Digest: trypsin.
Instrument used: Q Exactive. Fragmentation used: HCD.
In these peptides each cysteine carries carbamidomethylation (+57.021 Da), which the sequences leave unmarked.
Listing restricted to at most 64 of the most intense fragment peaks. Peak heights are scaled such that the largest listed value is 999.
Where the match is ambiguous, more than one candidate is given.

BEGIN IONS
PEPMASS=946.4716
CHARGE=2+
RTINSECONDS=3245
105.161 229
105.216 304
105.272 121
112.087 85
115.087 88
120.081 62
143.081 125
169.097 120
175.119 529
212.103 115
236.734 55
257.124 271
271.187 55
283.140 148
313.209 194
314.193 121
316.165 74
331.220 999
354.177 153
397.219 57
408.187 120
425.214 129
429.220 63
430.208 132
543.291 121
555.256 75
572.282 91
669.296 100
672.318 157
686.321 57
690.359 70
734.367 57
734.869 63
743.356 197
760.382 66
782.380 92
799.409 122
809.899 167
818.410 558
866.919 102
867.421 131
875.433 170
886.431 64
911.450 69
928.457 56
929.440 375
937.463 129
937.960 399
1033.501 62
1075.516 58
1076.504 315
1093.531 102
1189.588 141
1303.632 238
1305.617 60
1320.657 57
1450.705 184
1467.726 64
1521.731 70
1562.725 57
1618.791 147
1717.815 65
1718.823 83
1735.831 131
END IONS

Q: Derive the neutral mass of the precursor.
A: 1890.929 Da, i.e. (m/z − 1.00728) × 2.

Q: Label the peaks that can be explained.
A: [(175.12, "y1"), (331.22, "y2"), (760.38, "y6"), (1093.53, "y8"), (1320.66, "y10"), (1467.73, "y11"), (734.37, "y11 2+"), (818.41, "y13 2+"), (875.43, "y14 2+"), (143.08, "b2"), (257.12, "b3"), (354.18, "b4"), (425.21, "b5"), (572.28, "b6"), (686.32, "b7"), (799.41, "b8"), (1717.82, "b15"), (313.21, "y2-H2O"), (314.19, "y2-NH3"), (429.22, "y3-NH3"), (672.32, "y5-NH3"), (743.36, "y6-NH3"), (1075.52, "y8-H2O"), (1076.50, "y8-NH3"), (1189.59, "y9-NH3"), (1303.63, "y10-NH3"), (1450.71, "y11-NH3"), (1521.73, "y12-NH3"), (1618.79, "y13-NH3"), (809.90, "y13-NH3 2+"), (866.92, "y14-NH3 2+"), (408.19, "b5-NH3"), (555.26, "b6-NH3"), (669.30, "b7-NH3"), (782.38, "b8-NH3"), (115.09, "a2"), (397.22, "a5"), (937.46, "parent-H2O 2+"), (937.96, "parent-NH3 2+"), (169.10, "internal PA"), (212.10, "internal NP"), (283.14, "internal ANP"), (316.17, "internal PAF"), (430.21, "internal NPAF"), (543.29, "internal PAFNL"), (690.36, "internal PAFNLF"), (112.09, "immonium R-NH3"), (120.08, "immonium F"), (734.87, "y11 2+ isotope"), (867.42, "y14-NH3 2+ isotope"), (1718.82, "b15 isotope")]

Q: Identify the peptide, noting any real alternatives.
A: AANPAFNLFWAGWDRR
Confidence: firm
Alternatives: none in contention

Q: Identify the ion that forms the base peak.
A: The annotation at m/z 331.220 is y2, which stands for the last 2 residues (RR), charge 1+.

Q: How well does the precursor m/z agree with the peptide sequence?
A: We calculate m/z 946.4712, so the error is +0.5 ppm.

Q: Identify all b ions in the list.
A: b2, b3, b4, b5, b6, b7, b8 and b15.